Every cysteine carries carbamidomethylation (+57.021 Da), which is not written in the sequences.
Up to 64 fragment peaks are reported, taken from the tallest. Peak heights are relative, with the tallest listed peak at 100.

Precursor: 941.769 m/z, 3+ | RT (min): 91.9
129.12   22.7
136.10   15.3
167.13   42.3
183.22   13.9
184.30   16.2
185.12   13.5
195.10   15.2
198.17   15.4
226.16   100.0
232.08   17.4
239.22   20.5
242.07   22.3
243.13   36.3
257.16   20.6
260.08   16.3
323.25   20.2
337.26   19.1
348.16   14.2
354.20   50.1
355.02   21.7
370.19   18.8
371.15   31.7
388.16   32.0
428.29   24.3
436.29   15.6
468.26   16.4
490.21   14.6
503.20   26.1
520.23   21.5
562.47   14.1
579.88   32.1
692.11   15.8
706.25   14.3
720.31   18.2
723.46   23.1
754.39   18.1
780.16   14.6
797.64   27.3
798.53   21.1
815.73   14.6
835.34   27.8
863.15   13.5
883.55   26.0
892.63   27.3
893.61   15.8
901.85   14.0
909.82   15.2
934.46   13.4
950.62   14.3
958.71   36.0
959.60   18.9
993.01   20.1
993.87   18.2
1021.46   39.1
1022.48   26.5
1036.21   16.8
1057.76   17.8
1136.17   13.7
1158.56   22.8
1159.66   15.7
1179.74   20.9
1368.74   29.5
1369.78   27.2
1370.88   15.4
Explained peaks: 520.23 is y4, 720.31 is y6 +LS, 835.34 is y7 +D, 934.46 is y8 +V, 1021.46 is y9 +S, 1158.56 is y10 +H, 579.88 is y10(2+), 1368.74 is y12 +PI, 797.64 is y14(2+) +PQ, 260.08 is b2 +QM, 388.16 is b3 +Q, 901.85 is b15(2+), 129.12 is y1-H2O, 993.01 is y18-H3PO4(2+), 242.07 is b2-H2O, 370.19 is b3-H2O, 232.08 is a2, 243.13 is b2-NH3 or b4(2+), 371.15 is b3-NH3 or b6(2+), 503.20 is y4-NH3 or b8(2+), 1022.48 is y9 iso1, 1159.66 is y10 iso1, 1369.78 is y12 iso1
Sequences that fit: {"QMQPQQPS(ph)PQPQPIHSVDLSDEEK": 0.99}
Share of listed intensity explained: 39%; Cleavages seen: 10 of 23; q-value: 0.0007; Source protein: Vacuolar protein sorting-associated protein 27 (VPS27, P40343); Residues: 332-355; Species: Saccharomyces cerevisiae

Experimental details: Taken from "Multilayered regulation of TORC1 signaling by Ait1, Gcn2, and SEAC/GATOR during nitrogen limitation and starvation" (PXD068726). Taxonomy: Saccharomyces cerevisiae. Protease: trypsin. Instrument used: Orbitrap Fusion Lumos. Fragments were measured at unit resolution, so match them within 0.5 m/z.